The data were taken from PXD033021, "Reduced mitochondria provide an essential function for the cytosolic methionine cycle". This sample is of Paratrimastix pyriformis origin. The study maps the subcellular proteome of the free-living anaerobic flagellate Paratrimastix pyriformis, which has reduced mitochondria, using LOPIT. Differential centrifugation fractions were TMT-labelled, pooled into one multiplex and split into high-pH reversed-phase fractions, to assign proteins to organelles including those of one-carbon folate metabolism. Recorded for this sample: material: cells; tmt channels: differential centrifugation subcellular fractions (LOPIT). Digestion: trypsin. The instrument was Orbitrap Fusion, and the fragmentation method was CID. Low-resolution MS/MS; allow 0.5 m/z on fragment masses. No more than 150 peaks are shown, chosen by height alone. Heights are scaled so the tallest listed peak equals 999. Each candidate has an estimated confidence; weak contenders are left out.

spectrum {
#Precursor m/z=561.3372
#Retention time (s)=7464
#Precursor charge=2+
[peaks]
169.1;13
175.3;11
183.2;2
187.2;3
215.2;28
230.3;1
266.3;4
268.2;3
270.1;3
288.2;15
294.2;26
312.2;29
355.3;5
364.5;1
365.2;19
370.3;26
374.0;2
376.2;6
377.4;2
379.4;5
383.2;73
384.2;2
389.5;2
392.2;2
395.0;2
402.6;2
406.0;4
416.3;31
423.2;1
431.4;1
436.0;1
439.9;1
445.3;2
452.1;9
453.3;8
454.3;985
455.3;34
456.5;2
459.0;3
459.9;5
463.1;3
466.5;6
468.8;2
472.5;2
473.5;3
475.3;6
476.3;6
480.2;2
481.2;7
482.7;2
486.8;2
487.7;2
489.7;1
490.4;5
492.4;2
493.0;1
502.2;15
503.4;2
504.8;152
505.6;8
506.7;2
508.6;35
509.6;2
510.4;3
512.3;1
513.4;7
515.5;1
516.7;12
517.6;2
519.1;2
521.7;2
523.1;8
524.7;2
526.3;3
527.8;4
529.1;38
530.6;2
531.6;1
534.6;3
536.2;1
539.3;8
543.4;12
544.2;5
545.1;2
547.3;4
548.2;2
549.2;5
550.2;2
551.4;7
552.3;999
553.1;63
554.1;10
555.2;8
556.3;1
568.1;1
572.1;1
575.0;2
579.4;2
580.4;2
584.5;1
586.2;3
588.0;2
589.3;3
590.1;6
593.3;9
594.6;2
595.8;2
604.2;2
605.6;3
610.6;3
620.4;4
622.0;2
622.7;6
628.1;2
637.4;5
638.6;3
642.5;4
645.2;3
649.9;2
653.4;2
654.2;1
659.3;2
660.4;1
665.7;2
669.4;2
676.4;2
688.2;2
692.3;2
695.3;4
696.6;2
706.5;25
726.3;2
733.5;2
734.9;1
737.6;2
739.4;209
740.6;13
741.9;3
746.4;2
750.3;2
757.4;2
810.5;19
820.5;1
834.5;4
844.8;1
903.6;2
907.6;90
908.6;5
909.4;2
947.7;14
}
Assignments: 215.2 b2; 294.2 b3-H2O; 312.2 b3; 370.3 y6²⁺; 383.2 b4; 384.2 b4 iso1; 416.3 y3; 454.3 y8²⁺; 504.8 y9²⁺; 552.3 p-H2O²⁺; 706.5 b7; 739.4 y6; 740.6 y6 iso1; 907.6 y8; 908.6 y8 iso1
Assignment: [Acetyl]-ATPAPLLQIR - 0.99
PTMs: acetylation on the N-terminus | Elemental formula: C51H88N14O14 | Bonds covered: 5 of 9 | Neutral mass: 1120.660 Da | Order not fixed by the main ion series: P5-L7, Q8-R10